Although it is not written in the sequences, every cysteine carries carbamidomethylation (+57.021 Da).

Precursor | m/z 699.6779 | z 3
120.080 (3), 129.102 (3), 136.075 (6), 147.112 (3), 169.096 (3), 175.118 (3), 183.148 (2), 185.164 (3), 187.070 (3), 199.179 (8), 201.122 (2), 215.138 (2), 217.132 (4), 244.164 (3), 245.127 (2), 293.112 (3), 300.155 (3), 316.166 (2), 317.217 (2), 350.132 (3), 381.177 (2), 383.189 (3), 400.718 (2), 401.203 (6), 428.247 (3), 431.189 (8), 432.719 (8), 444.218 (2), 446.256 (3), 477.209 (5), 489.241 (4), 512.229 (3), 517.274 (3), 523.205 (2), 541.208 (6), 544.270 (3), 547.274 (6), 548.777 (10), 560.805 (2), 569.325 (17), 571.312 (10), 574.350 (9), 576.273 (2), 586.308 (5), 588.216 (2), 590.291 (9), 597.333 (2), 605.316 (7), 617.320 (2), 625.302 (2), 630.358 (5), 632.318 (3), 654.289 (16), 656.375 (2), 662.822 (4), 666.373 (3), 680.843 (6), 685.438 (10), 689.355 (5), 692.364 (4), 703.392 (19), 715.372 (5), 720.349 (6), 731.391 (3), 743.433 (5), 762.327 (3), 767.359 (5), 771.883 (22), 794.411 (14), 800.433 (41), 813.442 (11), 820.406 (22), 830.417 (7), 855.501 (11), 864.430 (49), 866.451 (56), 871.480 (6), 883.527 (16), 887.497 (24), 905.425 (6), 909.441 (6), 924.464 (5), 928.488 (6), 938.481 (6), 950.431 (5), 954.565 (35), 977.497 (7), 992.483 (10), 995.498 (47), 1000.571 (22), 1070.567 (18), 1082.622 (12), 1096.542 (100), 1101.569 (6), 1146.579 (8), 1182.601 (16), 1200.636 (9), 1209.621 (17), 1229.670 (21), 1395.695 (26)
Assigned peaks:
147.112  y1+
381.177  y3+
541.208  y4+
654.289  y5+
864.430  y7+
432.719  y7++
992.483  y9+
571.312  b6+
813.442  b8+
129.102  y1-H2O+
477.209  y4-CH4SO+
523.205  y4-H2O+
590.291  y5-CH4SO+
800.433  y7-CH4SO+
400.718  y7-CH4SO++
928.488  y9-CH4SO+
666.373  b7-H2O+
185.164  a2+
136.075  imm(Y)
Proposed peptide: VLAATDLEYEGAPLLCM[Oxidation]SK, 90%
Chemical formula: C91H149N21O31S2
Monoisotopic mass: 2096.0170 Da
Mass error: -2.4 ppm
Cleavages seen: 8 of 18
Protein: HTH La-type RNA-binding domain-containing protein (PPAR00522_LOCUS3553, A0A7S0YBD1)
Protein positions: 171-189
Observed mass: 2096.012 Da
Stretches of unproven order: V1-D6, L7-E8, Y9-E10, G11-A12, P13-L14, M17-S18

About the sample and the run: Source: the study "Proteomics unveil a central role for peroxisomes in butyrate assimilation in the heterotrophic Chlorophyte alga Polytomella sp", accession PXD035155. Origin (species): Polytomella sp. SAG 198.80. Conditions of this sample: strain: SAG 198.80; material: cells; medium: HAP medium with acetate (1 gC/L); time: exponential growth phase. Cleavage enzyme: trypsin. Data were collected on Q Exactive HF.